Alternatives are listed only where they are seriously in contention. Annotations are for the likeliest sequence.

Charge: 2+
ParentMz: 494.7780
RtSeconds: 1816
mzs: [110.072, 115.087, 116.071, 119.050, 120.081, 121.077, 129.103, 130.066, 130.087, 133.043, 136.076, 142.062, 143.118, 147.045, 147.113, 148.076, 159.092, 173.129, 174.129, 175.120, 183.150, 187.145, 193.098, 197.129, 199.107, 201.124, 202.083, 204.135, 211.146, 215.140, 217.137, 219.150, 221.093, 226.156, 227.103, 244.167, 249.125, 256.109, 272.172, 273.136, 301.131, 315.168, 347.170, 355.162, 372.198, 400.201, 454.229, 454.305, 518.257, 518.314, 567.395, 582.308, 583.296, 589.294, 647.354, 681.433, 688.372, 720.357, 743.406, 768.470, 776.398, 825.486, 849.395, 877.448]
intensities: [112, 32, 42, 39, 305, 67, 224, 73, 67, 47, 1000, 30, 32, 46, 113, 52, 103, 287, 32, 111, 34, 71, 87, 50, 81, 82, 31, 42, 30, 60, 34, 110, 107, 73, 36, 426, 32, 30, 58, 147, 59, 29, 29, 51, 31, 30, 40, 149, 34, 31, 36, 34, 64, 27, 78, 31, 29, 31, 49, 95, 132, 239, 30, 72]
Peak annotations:
ion	m/z
y1-H2O	129.10
y1-NH3	130.09
imm(Y)	136.08
y1	147.11
int. LP-CO	183.15
a2	193.10
int. SN	202.08
int. LP	211.15
b2	221.09
y2-H2O	226.16
y2	244.17
int. SNL	315.17
y4	454.31
y5	567.40
y6	681.43
y7	768.47
y8	825.49
Top hit: YGSNLPLPK
Probability: 99%
Modified residues: none
Calculated mass: 987.5389 Da
Precursor error: +2.5 ppm
Matched intensity: 47%
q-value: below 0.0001
Observed mass: 987.541 Da
Order not shown by the fragments: P6-L7

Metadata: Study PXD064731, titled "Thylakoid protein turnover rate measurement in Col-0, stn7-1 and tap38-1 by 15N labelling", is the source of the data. Sample organism: Arabidopsis thaliana. Recorded for this sample: strain: Col-0; genotype: wild type; treatment: 15N metabolic labelling. Enzymatic digestion was performed using trypsin. Spectra from Orbitrap Exploris 240, fragmentation method HCD.